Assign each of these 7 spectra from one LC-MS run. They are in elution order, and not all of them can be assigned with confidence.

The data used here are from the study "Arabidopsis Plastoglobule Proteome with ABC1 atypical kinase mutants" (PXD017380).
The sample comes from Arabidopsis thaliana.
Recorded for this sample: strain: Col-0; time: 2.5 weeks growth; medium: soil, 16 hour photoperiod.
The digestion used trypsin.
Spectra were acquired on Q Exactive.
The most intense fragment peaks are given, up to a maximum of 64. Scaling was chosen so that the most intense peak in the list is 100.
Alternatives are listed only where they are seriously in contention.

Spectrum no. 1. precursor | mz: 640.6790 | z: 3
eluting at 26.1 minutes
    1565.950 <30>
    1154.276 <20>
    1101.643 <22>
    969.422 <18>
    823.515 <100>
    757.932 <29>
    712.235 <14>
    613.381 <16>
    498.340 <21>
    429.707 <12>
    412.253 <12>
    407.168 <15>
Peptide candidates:
- GPDHPHEAQKPLDLPIR: fairly high, 90%
Precursor mass error: +7.2 ppm; Intensity explained: 54%; Cleavages seen: 4 of 16
Peak assignments:
y7: 823.515
y4: 498.340
b9: 969.422
b4: 407.168
y7++: 412.253

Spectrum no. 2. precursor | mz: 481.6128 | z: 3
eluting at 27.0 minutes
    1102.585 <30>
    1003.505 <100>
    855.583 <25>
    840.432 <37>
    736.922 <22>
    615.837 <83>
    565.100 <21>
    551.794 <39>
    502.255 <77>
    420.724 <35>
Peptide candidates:
- VLKVYGPHFASPK: fairly high, 90%
Precursor mass error: +5.8 ppm; Intensity explained: 79%; Cleavages seen: 4 of 12
Peak assignments:
y9: 1003.505
y11++: 615.837
y9++: 502.255
y10++: 551.794
y8: 840.432
y8++: 420.724

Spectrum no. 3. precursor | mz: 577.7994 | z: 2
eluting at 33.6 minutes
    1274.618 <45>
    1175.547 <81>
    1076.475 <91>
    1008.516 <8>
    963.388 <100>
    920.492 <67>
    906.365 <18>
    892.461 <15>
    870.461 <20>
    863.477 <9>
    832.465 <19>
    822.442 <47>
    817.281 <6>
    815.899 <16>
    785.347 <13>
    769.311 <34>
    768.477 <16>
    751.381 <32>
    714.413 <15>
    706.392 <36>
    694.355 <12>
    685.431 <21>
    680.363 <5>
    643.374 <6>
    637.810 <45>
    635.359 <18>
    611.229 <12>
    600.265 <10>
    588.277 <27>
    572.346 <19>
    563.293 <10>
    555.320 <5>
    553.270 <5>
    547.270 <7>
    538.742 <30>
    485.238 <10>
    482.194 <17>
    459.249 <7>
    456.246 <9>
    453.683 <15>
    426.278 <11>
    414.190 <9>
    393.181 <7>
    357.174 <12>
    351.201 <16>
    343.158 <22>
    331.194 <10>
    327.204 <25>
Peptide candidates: no reliable match

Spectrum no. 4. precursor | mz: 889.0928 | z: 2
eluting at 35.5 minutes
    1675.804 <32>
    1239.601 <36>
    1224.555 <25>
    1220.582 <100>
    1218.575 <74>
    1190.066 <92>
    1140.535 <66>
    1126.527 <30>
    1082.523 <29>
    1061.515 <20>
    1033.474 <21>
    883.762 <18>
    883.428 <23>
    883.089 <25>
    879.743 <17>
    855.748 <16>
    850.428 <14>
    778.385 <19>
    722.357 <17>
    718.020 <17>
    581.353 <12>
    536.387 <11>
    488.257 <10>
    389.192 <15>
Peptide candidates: no confident match

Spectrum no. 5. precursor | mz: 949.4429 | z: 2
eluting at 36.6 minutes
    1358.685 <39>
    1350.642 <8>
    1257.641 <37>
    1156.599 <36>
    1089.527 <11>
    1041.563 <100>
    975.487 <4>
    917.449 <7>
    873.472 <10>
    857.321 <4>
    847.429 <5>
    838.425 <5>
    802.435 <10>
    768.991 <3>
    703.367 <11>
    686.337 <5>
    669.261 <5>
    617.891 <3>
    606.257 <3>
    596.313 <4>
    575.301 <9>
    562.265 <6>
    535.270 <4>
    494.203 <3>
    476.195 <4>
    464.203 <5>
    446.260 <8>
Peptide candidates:
- GM[+15.9949]FGMTTDPAAVQELEGK: medium, 70%
- GMFGM[+15.9949]TTDPAAVQELEGK: very low, 30%
The fragments leave the site open.
Peak assignments (first sequence):
y10: 1041.563
y13: 1358.685
y12: 1257.641
y11: 1156.599
y6: 703.367
y7: 802.435
y8: 873.472
y5: 575.301
y4: 446.260
parent-CH4SO++: 917.449
y6-NH3: 686.337
b5-CH4SO: 476.195
b8: 857.321

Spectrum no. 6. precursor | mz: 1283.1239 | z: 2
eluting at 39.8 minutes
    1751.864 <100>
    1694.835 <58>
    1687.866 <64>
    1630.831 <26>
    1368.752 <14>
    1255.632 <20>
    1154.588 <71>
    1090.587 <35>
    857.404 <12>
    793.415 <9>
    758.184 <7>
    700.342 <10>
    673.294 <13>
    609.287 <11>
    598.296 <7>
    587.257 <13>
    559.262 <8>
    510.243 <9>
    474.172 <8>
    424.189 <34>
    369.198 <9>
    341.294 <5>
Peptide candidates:
- IYM[+15.9949]YLNGPGGDLTPSLAIYDTM[+15.9949]K: fairly high, 90%
Precursor mass error: +6.0 ppm; Intensity explained: 84%; Cleavages seen: 9 of 22
Peak assignments:
y17: 1751.864
y10: 1154.588
y17-CH4SO: 1687.866
y16: 1694.835
y10-CH4SO: 1090.587
b3: 424.189
y11: 1255.632
b4: 587.257
y5: 673.294
y7: 857.404
b5: 700.342
y7-CH4SO: 793.415
a4: 559.262
internal YM[+15.9949]Y: 474.172

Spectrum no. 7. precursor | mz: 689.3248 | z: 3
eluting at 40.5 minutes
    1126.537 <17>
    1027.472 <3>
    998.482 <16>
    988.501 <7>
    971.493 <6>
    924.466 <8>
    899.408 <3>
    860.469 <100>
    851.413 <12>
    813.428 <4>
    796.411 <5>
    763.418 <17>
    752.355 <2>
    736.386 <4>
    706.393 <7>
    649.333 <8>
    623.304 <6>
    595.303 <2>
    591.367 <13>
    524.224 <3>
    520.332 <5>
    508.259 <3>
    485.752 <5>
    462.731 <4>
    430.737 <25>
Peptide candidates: not identified